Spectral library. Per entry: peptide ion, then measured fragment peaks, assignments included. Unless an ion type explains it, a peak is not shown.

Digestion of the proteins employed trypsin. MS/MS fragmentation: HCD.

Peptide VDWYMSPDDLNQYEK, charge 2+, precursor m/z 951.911
[129.102, 6] y1-H2O,
[130.087, 5] y1-NH3,
[136.076, 14] Y immonium,
[147.112, 8] y1,
[159.092, 100] W immonium,
[197.092, 10] b2-H2O,
[215.102, 7] b2,
[258.145, 4] y2-H2O,
[343.161, 6] internal-DLN,
[382.141, 5] internal-YMS,
[383.172, 5] b3-H2O,
[401.182, 47] b3,
[439.214, 11] y3,
[465.176, 16] internal-DWY,
[536.247, 13] a4,
[555.241, 7] internal-PDDLN,
[561.258, 5] y9²⁺,
[564.242, 12] b4,
[567.274, 7] y4,
[681.319, 15] y5,
[683.299, 8] internal-PDDLNQ,
[909.435, 18] y7,
[1103.491, 5] y9-H2O,
[1104.481, 6] y9-NH3,
[1121.516, 80] y9,
[1191.510, 5] y10-NH3,
[1208.542, 64] y10,
[1339.584, 36] y11,
[1502.634, 17] y12
Estimated confidence: 0.99

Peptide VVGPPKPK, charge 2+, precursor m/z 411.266
[101.108, 2] K immonium,
[129.103, 23] y1-H2O,
[130.087, 9] y1-NH3,
[147.113, 20] y1,
[171.149, 17] a2,
[199.144, 5] b2,
[226.156, 21] y2-H2O,
[227.138, 2] y2-NH3,
[244.166, 100] y2,
[252.135, 2] internal-GPP,
[256.166, 1] b3,
[283.687, 2] y5²⁺,
[312.197, 1] y6²⁺,
[380.229, 3] internal-GPPK,
[469.315, 4] y4,
[566.367, 3] y5,
[623.387, 19] y6,
[722.459, 4] y7
Estimated confidence: 0.99

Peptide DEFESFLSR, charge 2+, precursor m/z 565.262
[102.055, 47] E immonium,
[120.081, 100] F immonium,
[158.093, 11] y1-NH3,
[175.119, 48] y1,
[217.082, 41] a2,
[245.076, 53] b2,
[245.123, 7] y2-NH3,
[262.151, 10] y2,
[358.209, 6] y3-NH3,
[375.235, 6] y3,
[392.147, 7] b3,
[522.298, 20] y4,
[609.335, 59] y5,
[720.365, 9] y6-H2O,
[738.379, 49] y6,
[885.444, 58] y7
Estimated confidence: 0.99